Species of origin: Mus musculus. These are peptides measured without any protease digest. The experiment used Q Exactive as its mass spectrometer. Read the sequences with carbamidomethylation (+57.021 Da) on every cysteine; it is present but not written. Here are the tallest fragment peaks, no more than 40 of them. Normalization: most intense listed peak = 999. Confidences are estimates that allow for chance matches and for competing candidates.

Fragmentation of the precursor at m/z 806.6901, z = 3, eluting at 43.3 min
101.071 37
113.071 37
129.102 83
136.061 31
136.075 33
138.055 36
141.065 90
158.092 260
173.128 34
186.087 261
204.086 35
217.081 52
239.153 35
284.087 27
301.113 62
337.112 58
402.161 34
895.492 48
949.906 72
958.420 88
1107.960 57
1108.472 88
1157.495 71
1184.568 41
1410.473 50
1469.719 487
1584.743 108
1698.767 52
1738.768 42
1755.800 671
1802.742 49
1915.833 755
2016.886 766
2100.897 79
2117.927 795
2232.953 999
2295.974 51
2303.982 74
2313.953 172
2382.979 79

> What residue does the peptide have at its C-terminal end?
L/I, leucine or isoleucine.

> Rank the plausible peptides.
NADTTCGNDWVCEHRWRQI [99%]

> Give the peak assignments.
101.071 imm(Q) | 158.092 a2 | 186.087 b2 | 217.081 internal DT | 284.087 b3-NH3 | 301.113 b3 | 402.161 b4 | 895.492 y6 | 949.906 y14-NH3++ | 958.420 y14++ | 1107.960 y17-H2O++ | 1108.472 y17-NH3++ | 1184.568 y8 | 1469.719 y10 | 1584.743 y11 | 1698.767 y12 | 1738.768 y13-NH3 | 1755.800 y13 | 1915.833 y14 | 2016.886 y15 | 2100.897 y16-NH3 | 2117.927 y16 | 2232.953 y17 | 2303.982 y18